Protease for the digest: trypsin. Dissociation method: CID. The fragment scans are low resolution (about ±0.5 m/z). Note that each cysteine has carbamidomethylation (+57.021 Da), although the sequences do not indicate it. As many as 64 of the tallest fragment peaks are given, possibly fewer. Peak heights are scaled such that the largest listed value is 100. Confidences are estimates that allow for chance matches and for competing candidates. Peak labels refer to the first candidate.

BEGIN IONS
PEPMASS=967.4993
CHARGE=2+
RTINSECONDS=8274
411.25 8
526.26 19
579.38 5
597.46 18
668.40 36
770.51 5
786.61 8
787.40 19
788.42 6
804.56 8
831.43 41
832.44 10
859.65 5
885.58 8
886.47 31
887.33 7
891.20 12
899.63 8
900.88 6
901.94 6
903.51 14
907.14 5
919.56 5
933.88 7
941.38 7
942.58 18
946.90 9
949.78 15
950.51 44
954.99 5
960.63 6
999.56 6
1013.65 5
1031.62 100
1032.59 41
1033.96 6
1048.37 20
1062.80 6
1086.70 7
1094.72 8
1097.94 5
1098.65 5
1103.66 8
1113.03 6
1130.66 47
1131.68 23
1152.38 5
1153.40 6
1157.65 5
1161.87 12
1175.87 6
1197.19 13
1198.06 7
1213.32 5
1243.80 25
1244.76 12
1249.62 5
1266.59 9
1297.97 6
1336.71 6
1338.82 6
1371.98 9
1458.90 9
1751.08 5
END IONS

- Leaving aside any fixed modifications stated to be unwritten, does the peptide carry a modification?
  Yes, the peptide is modified: a heavy SILAC label on R17.

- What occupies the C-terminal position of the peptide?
  That is arginine (R).

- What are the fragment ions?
  y_3 (411.25), y_4 (526.26), y_5-H2O (579.38), y_5 (597.46), y_6 (668.40), b_7-H2O (786.61), b_7-NH3 (787.40), b_7-NH3 iso1 (788.42), b_7 (804.56), y_7 (831.43), y_7 iso1 (832.44), b_8-H2O (885.58), b_8-NH3 (886.47), b_8-NH3 iso1 (887.33), b_8 (903.51), y_8-H2O (942.58), y_8 (960.63), y_9-H2O (1013.65), y_9 (1031.62), y_9 iso1 (1032.59), b_10-NH3 (1086.70), b_10 (1103.66), y_10 (1130.66), y_10 iso1 (1131.68), y_11 (1243.80), y_11 iso1 (1244.76), b_11-NH3 (1249.62), b_11 (1266.59), y_12 (1371.98), y_13 (1458.90)

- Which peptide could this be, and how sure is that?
  VFDNSQLVAEYAADIIR[Label:13C(6)15N(4)] (high)

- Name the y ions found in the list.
  y3, y4, y5, y6, y7, y8, y9, y10, y11, y12 and y13.

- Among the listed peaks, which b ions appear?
  b7, b8, b10 and b11.

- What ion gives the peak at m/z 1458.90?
  m/z 1458.90: y_13, the last 13 residues (SQLVAEYAADIIR), charge 1+.